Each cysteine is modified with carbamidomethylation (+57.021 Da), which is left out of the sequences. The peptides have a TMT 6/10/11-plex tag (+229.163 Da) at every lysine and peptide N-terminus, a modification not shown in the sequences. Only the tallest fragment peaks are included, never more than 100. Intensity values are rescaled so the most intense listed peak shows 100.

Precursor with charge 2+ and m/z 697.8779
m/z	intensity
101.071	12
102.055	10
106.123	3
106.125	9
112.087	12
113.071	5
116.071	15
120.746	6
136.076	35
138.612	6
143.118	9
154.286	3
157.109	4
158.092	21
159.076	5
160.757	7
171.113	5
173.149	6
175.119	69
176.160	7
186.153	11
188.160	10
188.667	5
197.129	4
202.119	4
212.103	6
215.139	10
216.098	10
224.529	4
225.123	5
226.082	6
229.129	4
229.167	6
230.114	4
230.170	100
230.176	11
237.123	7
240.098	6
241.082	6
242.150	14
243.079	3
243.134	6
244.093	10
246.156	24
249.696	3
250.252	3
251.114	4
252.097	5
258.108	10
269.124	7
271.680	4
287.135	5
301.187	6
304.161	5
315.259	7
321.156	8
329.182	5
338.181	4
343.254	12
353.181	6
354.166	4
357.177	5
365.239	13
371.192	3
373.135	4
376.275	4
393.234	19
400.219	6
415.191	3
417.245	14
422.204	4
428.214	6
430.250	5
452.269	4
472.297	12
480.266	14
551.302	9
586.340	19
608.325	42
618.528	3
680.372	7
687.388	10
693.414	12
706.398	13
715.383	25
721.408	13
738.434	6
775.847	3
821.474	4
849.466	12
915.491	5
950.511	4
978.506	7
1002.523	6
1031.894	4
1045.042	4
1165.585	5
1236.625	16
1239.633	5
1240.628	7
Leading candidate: YSAGLQELER (0.99)
Modified residues: only the fixed ones
Formula: C58[13C]4H100N15[15N]O20
Calculated monoisotopic mass: 1393.7404 Da
Matched intensity: 51%
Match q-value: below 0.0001
Source protein: DNA polymerase epsilon subunit 2 (PolE2, Q9VRQ7)
Residues whose order the peaks leave open: none
Peak labels: immonium Q = 101.07 | immonium E = 102.06 | immonium R-NH3 = 112.09 | immonium Y = 136.08 | y1-H2O+ = 157.11 | y1-NH3+ = 158.09 | y1+ = 175.12 | SAG internal = 216.10 | intact tag = 230.17 | AGL internal = 242.15 | y2-NH3+ = 287.14 | y2+ = 304.16 | SAGL internal = 329.18 | LQE-H2O internal = 353.18 | a1+ = 365.24 | LQE internal = 371.19 | b1+ = 393.23 | y3-NH3+ = 400.22 | y3+ = 417.25 | GLQE internal = 428.21 | a2+ = 452.27 | b2+ = 480.27 | b3+ = 551.30 | b4+ = 608.33 | a5+ = 693.41 | b5+ = 721.41 | a6+ = 821.47 | b6+ = 849.47 | y8+ = 915.49 | a7+ = 950.51 | b7+ = 978.51 | y9+ = 1002.52

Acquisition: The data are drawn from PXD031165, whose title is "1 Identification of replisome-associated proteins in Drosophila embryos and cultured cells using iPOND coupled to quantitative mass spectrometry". In terms of species, the sample is from Drosophila melanogaster. Recorded for this sample: material: whole embryos; time: 3-5 h after egg laying (post-MZT); extract: iPOND streptavidin pull-down of EdU-labelled nascent chromatin; multiplexed conditions: EdU pulse and thymidine chase replicates. Protease for the digest: trypsin. Fragmentation | HCD.